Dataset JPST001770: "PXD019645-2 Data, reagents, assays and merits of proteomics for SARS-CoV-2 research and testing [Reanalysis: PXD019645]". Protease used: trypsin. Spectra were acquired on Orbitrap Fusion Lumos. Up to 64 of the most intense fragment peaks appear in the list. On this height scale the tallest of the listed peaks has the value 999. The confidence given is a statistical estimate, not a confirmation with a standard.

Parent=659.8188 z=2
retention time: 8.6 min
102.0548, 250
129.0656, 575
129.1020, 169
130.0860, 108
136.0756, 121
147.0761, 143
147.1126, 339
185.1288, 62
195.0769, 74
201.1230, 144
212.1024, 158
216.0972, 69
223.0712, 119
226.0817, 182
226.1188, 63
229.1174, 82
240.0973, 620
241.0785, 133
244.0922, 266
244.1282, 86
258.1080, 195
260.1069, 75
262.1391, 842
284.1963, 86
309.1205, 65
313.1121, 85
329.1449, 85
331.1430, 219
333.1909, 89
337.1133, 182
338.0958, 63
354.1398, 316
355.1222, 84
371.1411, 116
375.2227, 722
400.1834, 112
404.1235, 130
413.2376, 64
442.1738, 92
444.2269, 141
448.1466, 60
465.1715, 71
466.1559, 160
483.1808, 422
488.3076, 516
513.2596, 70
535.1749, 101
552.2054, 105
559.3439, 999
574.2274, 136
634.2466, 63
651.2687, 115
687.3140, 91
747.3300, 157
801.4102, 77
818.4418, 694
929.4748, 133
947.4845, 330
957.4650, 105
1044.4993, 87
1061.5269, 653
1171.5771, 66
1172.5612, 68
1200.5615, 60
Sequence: EQNEC[Carbamidomethyl]VALLDK (prob. 99%)
Modified residues: carbamidomethylation on C5; Precursor error: -0.3 ppm; Share of listed intensity explained: 73%; Bonds covered: 8 of 10; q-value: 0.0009; Measured neutral mass: 1317.623 Da
Annotation:
| m/z | ion |
|---|---|
| 102.0548 | a_1 |
| 129.1020 | y_1-H2O |
| 130.0860 | y_1-NH3 |
| 147.1126 | y_1 |
| 185.1288 | internal AL |
| 201.1230 | internal LD-CO |
| 216.0972 | internal NE-CO |
| 226.0817 | internal NE-H2O |
| 229.1174 | internal LD |
| 240.0973 | b_2-H2O |
| 241.0785 | b_2-NH3 |
| 244.0922 | internal NE |
| 244.1282 | y_2-H2O |
| 258.1080 | b_2 |
| 260.1069 | internal C[Carbamidomethyl]V |
| 262.1391 | y_2 |
| 284.1963 | internal VAL |
| 331.1430 | internal C[Carbamidomethyl]VA |
| 354.1398 | b_3-H2O |
| 355.1222 | b_3-NH3 |
| 375.2227 | y_3 |
| 404.1235 | internal NEC[Carbamidomethyl] |
| 413.2376 | internal ALLD |
| 444.2269 | internal C[Carbamidomethyl]VAL |
| 483.1808 | b_4-H2O |
| 488.3076 | y_4 |
| 559.3439 | y_5 |
| 801.4102 | y_7-NH3 |
| 818.4418 | y_7 |
| 929.4748 | y_8-H2O |
| 947.4845 | y_8 |
| 1044.4993 | y_9-NH3 |
| 1061.5269 | y_9 |
| 1171.5771 | y_10-H2O |
| 1172.5612 | y_10-NH3 |